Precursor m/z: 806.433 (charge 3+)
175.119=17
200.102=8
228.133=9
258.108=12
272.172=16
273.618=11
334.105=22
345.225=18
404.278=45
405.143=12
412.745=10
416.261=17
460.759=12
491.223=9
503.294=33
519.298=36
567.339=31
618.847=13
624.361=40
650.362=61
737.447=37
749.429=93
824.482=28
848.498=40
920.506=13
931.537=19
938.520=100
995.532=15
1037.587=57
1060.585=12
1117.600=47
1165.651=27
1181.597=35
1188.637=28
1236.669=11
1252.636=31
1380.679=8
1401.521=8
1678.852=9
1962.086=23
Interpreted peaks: 175.119 = y1 +R, 345.225 = y3 +GL, 416.261 = y4 +A, 503.294 = y5 +S, 650.362 = y6 +F, 749.429 = y7 +V, 848.498 = y8 +V, 995.532 = y9 +M[+15.9949], 1181.597 = y11 +GE, 1252.636 = y12 +A, 1380.679 = y13 +Q, 404.278 = b1 +[+304.2054]-V, 567.339 = b2 +Y, 624.361 = b3 +G, 737.447 = b4 +L, 824.482 = b5 +S, 938.520 = b6 +N, 1037.587 = b7 +V, 1165.651 = b8 +Q, 1236.669 = b9 +A, 931.537 = y9-64, 1060.585 = y10-64, 1117.600 = y11-64, 1188.637 = y12-64, 920.506 = b6-18, 200.102 = int(QA), 228.133 = int(VQ), 258.108 = int(AGE), 334.105 = int(GEM[+15.9949]), 405.143 = int(AGEM[+15.9949])
Peptide call: [+304.2054]-VYGLSNVQAGEM[+15.9949]VVFSAGLR [almost certain]
Modifications: an iTRAQ 8-plex tag on the N-terminus and oxidation on M12
Formula: C100[13C]7H173N28[15N]O32S
Monoisotopic mass: 2416.2727 Da
Share of listed intensity explained: 86%
Cleavages seen: 17 of 19
Observed mass: 2416.277 Da

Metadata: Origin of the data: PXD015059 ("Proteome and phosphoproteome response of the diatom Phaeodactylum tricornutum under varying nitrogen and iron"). Source organism: Phaeodactylum tricornutum. Conditions of this sample: material: cells; fraction: fraction 4. Mass spectrometer: LTQ Orbitrap Velos.